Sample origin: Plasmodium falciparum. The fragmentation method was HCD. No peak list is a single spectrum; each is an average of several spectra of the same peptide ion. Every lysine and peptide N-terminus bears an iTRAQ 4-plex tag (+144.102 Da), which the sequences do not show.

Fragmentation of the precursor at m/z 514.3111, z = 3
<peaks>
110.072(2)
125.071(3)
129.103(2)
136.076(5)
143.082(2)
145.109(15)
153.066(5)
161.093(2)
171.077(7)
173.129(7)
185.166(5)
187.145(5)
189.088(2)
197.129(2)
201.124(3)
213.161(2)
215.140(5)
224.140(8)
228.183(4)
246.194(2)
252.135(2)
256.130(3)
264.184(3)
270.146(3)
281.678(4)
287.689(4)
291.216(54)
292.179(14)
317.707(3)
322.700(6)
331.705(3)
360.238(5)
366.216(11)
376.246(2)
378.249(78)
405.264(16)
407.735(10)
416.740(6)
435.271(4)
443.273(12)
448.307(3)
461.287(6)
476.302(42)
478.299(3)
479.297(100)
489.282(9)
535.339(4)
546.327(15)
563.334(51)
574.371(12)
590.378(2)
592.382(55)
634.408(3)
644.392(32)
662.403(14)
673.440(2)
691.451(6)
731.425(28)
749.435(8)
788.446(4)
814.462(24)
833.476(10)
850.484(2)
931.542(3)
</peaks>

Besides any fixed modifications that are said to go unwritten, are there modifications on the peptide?
No, nothing to report.

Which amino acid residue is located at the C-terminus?
Lysine, symbol K.

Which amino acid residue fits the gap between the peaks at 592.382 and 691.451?
Gap: 99.069 | Match: valine (V) | Residue mass: 99.068

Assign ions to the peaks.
{"y(1) +K": 291.216, "y(2) +S": 378.249, "y(3) +T": 479.297, "y(4) +L": 592.382, "y(5) +V": 691.451, "b(1) +F": 292.179, "b(2) +L": 405.264, "b(3) +A": 476.302, "b(4) +S": 563.334, "b(5) +V": 662.403, "b(6) +S": 749.435, "b(7) +T": 850.484, "y(2)-H2O": 360.238, "y(3)-H2O": 461.287, "y(4)-H2O": 574.371, "y(4)-H2O 2+": 287.689, "y(5)-H2O": 673.440, "b(5)-H2O": 644.392, "b(6)-H2O": 731.425, "b(8)-H2O": 931.542, "a(1)": 264.184, "a(3)": 448.307, "a(4)": 535.339, "a(5)": 634.408, "internal-ST-CO": 161.093, "internal-ST-H2O": 171.077, "internal-TV-CO": 173.129, "internal-VL-CO": 185.166, "internal-LT-CO": 187.145, "internal-ST": 189.088, "internal-LT-H2O": 197.129, "internal-TV": 201.124, "internal-VL": 213.161, "internal-LT": 215.140, "tag ion": 145.109}

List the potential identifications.
FLASVSTVLTSK
Confidence: 99%
Competing matches: none in contention

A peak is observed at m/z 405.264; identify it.
The peak at m/z 405.264 is the ion b(2), which here means the first 2 residues (FL), charge 1+.